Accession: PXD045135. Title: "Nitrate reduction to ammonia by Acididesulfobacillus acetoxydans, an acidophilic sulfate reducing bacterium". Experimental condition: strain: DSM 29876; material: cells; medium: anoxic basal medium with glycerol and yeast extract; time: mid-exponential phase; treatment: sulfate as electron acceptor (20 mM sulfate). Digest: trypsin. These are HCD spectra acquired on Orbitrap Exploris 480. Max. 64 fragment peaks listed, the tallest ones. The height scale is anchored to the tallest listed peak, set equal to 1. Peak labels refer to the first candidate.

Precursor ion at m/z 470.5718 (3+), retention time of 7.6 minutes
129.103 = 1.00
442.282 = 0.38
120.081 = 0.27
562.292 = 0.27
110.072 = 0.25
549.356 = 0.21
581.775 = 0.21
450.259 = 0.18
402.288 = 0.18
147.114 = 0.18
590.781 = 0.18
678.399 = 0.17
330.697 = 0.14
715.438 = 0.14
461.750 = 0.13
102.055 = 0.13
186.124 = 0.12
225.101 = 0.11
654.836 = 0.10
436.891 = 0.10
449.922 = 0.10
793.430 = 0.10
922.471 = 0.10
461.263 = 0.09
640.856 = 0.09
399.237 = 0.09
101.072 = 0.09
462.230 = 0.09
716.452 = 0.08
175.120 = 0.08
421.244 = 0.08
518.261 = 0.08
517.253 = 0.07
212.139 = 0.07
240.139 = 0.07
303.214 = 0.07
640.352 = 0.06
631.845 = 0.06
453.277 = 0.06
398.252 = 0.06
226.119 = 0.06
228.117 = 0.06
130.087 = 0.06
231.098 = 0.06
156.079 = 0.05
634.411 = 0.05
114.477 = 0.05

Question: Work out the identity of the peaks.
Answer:
y1 147.114
y2 303.214
y3 402.288
y4 549.356
y5 678.399
y6 793.430
y7 922.471
y9^2+ 590.781
y10^2+ 654.836
y10^3+ 436.891
y1-H2O 129.103
y1-NH3 130.087
y5-H2O^2+ 330.697
y8-H2O^2+ 517.253
y9-H2O^2+ 581.775
b2-H2O 212.139
E immonium 102.055
F immonium 120.081

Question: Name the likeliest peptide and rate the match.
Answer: TKEEEDEFVRK
Match probability: 99%